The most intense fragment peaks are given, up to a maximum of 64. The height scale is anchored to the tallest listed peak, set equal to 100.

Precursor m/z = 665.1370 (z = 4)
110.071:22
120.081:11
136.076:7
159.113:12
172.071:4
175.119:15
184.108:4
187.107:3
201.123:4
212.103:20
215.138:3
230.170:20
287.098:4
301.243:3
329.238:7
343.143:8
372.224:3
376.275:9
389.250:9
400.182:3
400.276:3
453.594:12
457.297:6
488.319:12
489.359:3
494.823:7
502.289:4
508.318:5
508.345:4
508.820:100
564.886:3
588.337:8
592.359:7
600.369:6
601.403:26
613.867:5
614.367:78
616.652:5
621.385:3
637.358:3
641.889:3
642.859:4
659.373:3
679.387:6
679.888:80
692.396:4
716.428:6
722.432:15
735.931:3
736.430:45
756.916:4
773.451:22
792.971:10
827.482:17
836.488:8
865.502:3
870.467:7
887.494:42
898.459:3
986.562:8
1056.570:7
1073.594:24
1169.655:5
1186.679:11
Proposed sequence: [+229.1629]-VAGMAK[+229.1629]PNMIISVNGDLVTIR
Match probability: 99%
Modified residues: a TMT 6/10/11-plex tag on the N-terminus and a TMT 6/10/11-plex tag on K6 | Theoretical neutral mass: 2656.5174 Da | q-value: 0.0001 | Organism: Mus musculus | Residues whose order the peaks leave open: P7-N8, T19-I20
What each peak is: [(159.113, "int(SV-CO)"), (172.071, "int(NG)"), (175.119, "y1+"), (184.108, "int(PN-CO)"), (187.107, "int(SV)"), (201.123, "int(IS)"), (212.103, "int(PN)"), (215.138, "int(TI)"), (230.170, "whole tag"), (287.098, "int(NGD)"), (301.243, "a1+"), (329.238, "b1+"), (343.143, "int(PNM)"), (372.224, "y3-NH3+"), (389.250, "y3+"), (400.182, "int(NGDL)"), (400.276, "b2+"), (457.297, "b3+"), (488.319, "y4+"), (508.820, "b6++"), (588.337, "b4+"), (601.403, "y5+"), (614.367, "b8++"), (659.373, "b5+"), (679.888, "b9++"), (716.428, "y6+"), (736.430, "b10++"), (773.451, "y7+"), (792.971, "b11++"), (827.482, "b12-H2O++"), (836.488, "b12++"), (870.467, "y8-NH3+"), (887.494, "y8+"), (986.562, "y9+"), (1056.570, "y10-NH3+"), (1073.594, "y10+"), (1169.655, "y11-NH3+"), (1186.679, "y11+")]

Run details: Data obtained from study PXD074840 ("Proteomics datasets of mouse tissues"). Organism: Mus musculus. Experimental condition: strain: C57BL/6N; sex: male and female mixed in TMT set. Peptides were generated by digestion with trypsin. MS/MS on Orbitrap Exploris 240, fragmentation by HCD.